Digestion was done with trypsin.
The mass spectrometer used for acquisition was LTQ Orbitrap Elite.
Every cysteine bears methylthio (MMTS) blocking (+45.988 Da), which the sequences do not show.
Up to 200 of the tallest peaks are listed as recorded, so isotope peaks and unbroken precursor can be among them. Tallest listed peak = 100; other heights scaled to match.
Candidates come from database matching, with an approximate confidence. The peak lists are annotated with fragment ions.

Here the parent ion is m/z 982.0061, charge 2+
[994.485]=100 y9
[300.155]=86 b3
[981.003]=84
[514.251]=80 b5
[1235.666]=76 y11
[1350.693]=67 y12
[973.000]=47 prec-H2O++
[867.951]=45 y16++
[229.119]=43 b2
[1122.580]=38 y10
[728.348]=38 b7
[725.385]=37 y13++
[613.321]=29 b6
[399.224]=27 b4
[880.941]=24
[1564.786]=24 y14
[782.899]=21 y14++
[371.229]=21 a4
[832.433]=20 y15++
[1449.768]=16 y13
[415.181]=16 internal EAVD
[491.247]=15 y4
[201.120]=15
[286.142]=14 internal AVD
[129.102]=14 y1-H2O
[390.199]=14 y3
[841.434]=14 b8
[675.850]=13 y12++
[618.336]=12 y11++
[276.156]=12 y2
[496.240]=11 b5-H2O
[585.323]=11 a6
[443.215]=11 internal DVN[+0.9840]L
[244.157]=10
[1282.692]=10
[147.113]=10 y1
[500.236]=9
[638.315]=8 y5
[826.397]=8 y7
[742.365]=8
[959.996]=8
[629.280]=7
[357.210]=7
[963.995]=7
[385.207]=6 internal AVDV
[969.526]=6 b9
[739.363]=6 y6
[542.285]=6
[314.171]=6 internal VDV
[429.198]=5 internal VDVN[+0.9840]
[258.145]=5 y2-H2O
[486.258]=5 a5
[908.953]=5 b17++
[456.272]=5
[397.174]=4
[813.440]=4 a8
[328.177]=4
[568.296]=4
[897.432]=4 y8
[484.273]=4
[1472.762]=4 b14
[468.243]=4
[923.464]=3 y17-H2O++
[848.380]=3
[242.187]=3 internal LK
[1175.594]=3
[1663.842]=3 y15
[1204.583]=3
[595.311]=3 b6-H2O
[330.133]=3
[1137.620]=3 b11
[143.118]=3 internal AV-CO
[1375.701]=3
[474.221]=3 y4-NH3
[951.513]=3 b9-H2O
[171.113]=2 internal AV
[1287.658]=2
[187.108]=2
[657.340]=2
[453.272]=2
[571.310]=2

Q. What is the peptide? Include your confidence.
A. VEAVDVN[+0.9840]LKPASTFTNEK
Confidence in the match: 99%
Alternative assignments: none close

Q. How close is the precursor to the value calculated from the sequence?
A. Expected m/z 982.0046; deviation +1.6 ppm.

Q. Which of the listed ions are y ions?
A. y1, y2, y3, y4, y5, y6, y7, y8, y9, y10, y11, y12, y13, y14, y15 and y16.